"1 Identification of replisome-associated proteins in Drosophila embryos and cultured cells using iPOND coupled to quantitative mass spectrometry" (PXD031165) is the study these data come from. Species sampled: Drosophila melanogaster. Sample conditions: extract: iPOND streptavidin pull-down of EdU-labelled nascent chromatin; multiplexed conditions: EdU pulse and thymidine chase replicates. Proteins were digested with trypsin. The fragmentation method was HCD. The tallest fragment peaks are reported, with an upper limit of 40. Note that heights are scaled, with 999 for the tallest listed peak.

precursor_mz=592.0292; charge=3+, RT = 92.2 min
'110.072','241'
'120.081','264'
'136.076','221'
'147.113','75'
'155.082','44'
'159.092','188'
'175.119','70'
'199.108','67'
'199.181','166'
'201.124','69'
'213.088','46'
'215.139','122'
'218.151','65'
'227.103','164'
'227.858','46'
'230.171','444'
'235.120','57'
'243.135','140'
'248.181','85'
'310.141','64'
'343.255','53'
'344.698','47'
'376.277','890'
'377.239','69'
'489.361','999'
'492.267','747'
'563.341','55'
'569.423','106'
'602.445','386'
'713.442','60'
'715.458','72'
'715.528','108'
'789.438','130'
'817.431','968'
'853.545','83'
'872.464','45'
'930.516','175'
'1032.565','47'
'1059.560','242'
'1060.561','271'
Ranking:
  [TMT6plex]-FDVPEIELIIK[TMT6plex] - confident
Calculated monoisotopic mass: 1773.0694 Da; Intensity explained: 76%; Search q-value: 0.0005; Protein: Chloride intracellular channel Clic (Clic, Q9VY78); Precursor neutral mass: 1773.066 Da; Stretches of unproven order: V3-E5
Fragment annotation: imm(F) at 120.08, int(PE-CO) at 199.11, int(EI-CO) at 215.14, int(PE) at 227.10, whole tag at 230.17, int(EI) at 243.14, y1 at 376.28, b1 at 377.24, y2 at 489.36, b2 at 492.27, a3 at 563.34, y3 at 602.45, y4 at 715.53, a5 at 789.44, b5 at 817.43, b6 at 930.52, b7 at 1059.56, b7 isotope at 1060.56